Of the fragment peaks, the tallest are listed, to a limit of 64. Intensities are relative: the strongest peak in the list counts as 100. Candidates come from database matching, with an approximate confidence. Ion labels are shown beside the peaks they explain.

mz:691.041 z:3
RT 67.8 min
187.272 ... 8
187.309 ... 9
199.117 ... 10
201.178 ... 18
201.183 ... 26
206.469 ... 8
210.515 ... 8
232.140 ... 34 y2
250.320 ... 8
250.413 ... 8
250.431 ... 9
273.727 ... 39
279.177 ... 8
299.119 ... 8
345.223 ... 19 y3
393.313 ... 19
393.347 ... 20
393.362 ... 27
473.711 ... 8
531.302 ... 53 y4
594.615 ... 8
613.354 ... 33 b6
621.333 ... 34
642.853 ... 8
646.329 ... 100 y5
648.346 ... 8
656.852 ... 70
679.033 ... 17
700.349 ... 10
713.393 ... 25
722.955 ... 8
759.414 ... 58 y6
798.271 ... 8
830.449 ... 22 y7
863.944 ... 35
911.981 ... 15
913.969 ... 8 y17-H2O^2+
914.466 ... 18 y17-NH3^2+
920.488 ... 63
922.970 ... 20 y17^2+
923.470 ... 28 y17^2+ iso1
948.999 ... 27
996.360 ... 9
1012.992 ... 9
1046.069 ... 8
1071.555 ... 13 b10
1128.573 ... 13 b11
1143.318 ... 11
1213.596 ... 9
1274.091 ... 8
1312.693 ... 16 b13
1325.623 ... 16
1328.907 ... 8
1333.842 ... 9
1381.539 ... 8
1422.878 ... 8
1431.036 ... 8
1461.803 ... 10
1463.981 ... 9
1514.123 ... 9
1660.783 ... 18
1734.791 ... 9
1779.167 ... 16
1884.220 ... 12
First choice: LITEGVDTLEGLALDWIGR (99%)
Molecular formula: C93H151N23O30; Theoretical neutral mass: 2070.0997 Da; Share of listed intensity explained: 36%; Cleavages seen: 10 of 18; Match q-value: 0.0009; From protein: Pro-epidermal growth factor (Egf, P01132); Protein's organism: Mus musculus; Stretches of unproven order: T3-V6, D7-E10, G18-R19

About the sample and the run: The origin of the sample is Mus musculus. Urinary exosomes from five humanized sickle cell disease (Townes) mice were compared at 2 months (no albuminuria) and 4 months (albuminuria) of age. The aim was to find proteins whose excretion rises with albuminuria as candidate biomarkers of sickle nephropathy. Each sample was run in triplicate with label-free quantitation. Experimental condition: genotype: humanized sickle cell disease (Townes); material: urinary exosomes. Digest: trypsin. The mass spectrometer used was LTQ Orbitrap, with CID as the fragmentation method.